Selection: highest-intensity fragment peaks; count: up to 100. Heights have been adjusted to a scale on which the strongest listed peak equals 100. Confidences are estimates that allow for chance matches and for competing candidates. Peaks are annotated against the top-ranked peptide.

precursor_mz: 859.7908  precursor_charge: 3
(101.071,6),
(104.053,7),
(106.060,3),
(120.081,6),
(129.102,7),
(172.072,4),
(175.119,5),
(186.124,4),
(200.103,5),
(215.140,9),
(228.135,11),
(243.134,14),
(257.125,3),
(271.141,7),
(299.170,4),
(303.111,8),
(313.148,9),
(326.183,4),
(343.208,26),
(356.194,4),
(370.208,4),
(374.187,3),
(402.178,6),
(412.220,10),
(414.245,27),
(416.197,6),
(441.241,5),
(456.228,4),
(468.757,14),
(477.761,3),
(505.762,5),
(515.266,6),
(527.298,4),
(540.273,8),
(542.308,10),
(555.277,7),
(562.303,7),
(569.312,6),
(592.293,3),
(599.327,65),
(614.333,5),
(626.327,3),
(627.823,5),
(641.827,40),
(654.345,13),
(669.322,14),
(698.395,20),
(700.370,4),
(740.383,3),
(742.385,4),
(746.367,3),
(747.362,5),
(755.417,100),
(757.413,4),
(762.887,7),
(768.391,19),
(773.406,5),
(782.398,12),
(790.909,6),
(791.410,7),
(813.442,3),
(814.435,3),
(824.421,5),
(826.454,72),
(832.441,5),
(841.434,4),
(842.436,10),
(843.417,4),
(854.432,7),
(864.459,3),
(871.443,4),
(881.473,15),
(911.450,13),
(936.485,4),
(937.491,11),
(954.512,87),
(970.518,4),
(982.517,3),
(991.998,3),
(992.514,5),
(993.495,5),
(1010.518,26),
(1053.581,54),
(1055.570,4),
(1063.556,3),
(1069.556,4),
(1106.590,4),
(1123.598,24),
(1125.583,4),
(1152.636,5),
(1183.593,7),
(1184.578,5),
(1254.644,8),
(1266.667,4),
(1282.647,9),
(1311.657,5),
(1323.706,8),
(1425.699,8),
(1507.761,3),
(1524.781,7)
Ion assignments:
  175.119 y1
  343.208 y3
  414.245 y4
  542.308 y5
  599.327 y6
  698.395 y7
  755.417 y8
  826.454 y9
  954.512 y10
  477.761 y10++
  1053.581 y11
  527.298 y11++
  1152.636 y12
  1323.706 y14
  243.134 b2
  555.277 b5
  654.345 b6
  782.398 b7
  911.450 b8
  1010.518 b9
  1123.598 b10
  1254.644 b11
  1311.657 b12
  1425.699 b13
  1524.781 b14
  326.183 y3-NH3
  937.491 y10-NH3
  992.514 b9-H2O
  993.495 b9-NH3
  1507.761 b14-NH3
  215.140 a2
  982.517 a9
  172.072 int. GN
  200.103 int. QA
  228.135 int. QV
  257.125 int. QAG
  271.141 int. GNV
  299.170 int. VQA
  303.111 int. MGN
  313.148 int. PSQ
  356.194 int. QVQ
  370.208 int. GNVV
  402.178 int. MGNV
  412.220 int. PSQV
  416.197 int. LMGN
  669.322 int. PSQVQE
  101.071 imm Q
  104.053 imm M
Best match: LEPSQVQEVLMGNVVQAGVGQAPAR - 99%
Precursor error: +4.8 ppm | Explained intensity: 71% | Bond coverage: 20 of 24 | Species: Cellulophaga lytica | Neutral mass: 2576.351 Da

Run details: Organisms in this study: Cellulophaga lytica and Pseudosulfitobacter pseudonitzschiae. Experimental condition: material: cells from agar colonies; medium: RMAR agar (1.2% agar). Enzyme used for proteolysis: trypsin. Acquisition details: instrument Orbitrap Exploris 480, fragmentation HCD.